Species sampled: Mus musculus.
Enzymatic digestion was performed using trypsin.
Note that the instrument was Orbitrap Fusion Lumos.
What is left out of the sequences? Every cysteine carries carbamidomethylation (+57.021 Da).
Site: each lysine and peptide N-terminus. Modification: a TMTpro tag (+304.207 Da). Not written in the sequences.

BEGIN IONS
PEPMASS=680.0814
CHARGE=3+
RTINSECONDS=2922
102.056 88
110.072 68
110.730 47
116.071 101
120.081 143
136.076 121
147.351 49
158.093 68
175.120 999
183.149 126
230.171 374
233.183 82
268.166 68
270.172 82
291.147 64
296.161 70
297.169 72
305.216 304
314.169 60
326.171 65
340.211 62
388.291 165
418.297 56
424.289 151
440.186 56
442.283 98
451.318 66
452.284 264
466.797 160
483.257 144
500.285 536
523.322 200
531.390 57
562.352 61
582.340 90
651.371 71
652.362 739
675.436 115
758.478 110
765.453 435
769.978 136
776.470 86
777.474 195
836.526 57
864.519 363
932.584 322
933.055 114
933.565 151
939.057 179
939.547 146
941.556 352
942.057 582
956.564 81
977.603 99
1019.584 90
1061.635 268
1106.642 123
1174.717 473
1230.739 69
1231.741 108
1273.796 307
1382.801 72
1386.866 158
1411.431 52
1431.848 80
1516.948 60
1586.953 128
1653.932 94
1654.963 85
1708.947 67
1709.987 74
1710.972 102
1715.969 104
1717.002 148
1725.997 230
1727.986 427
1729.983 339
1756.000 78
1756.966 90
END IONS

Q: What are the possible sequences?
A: FAELVLEKPLDR
Probability: 99%

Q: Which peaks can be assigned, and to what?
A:
mz,ion
102.06,immonium E
120.08,immonium F
158.09,y1-NH3
175.12,y1
305.22,intact tag
326.17,int PLD
424.29,a1
452.28,b1
466.80,y5²⁺
483.26,y4-NH3
500.29,y4
523.32,b2
562.35,int EK
652.36,b3
675.44,int LEK
758.48,int KPLD
765.45,b4
769.98,b8²⁺
836.53,a5
864.52,b5
932.58,y5
977.60,b6
1061.64,y6
1106.64,b7
1174.72,y7
1273.80,y8
1386.87,y9
1586.95,y11

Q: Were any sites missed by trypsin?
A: No.

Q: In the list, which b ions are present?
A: b1, b2, b3, b4, b5, b6, b7 and b8.

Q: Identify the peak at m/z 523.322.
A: m/z 523.322 is b2: the first 2 residues (FA), charge 1+.

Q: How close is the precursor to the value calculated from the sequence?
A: Taking 680.0779 as the calculated m/z, the error equals +5.1 ppm.